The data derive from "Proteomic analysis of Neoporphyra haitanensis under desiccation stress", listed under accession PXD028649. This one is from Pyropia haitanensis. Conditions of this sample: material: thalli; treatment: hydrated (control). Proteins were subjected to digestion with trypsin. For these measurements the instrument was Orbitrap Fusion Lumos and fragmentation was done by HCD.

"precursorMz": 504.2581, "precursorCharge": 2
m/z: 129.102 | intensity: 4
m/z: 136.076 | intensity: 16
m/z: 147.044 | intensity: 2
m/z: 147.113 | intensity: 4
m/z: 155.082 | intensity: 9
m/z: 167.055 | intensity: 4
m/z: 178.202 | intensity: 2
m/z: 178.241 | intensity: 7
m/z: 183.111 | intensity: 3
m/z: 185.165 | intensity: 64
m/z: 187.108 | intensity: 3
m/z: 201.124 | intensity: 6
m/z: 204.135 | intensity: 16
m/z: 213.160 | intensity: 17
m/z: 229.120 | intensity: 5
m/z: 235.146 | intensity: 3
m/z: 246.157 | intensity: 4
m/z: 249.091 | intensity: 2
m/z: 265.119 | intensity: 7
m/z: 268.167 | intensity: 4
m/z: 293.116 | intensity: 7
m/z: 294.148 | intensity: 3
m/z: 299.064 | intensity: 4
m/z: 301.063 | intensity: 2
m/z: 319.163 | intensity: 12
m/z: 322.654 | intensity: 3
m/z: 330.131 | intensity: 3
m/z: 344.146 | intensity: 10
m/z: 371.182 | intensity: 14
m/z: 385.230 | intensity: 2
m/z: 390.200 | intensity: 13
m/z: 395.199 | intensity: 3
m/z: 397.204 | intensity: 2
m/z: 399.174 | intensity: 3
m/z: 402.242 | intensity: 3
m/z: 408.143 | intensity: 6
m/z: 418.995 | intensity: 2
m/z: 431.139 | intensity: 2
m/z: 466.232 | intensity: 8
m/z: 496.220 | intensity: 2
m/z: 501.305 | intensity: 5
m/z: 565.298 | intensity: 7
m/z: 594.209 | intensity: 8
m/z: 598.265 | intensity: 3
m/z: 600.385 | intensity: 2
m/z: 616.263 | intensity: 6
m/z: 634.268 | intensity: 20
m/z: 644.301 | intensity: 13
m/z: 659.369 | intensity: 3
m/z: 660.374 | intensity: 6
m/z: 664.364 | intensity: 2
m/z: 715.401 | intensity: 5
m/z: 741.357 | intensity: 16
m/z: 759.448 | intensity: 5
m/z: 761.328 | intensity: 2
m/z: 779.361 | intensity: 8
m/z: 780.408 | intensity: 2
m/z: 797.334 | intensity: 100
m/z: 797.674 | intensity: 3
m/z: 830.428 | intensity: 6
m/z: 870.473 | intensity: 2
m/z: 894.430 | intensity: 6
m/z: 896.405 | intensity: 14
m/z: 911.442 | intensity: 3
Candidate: IDDVVATM[Oxidation]K
Confidence: very likely
Other possibilities: none in contention
PTMs: oxidation on M8
Molecular formula: C42H74N10O16S
Precursor mass error: +1.1 ppm
Intensity explained: 16%
Bond coverage: 8 of 8
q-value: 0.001
Labelled peaks: 129.102 y1-H2O, 147.113 y1, 201.124 a2, 229.120 b2, 294.148 y2, 344.146 b3, 390.200 y7²⁺, 395.199 y3, 466.232 y4, 501.305 y5-CH4SO, 565.298 y5, 664.364 y6, 715.401 y7-CH4SO, 830.428 y8-CH4SO, 894.430 y8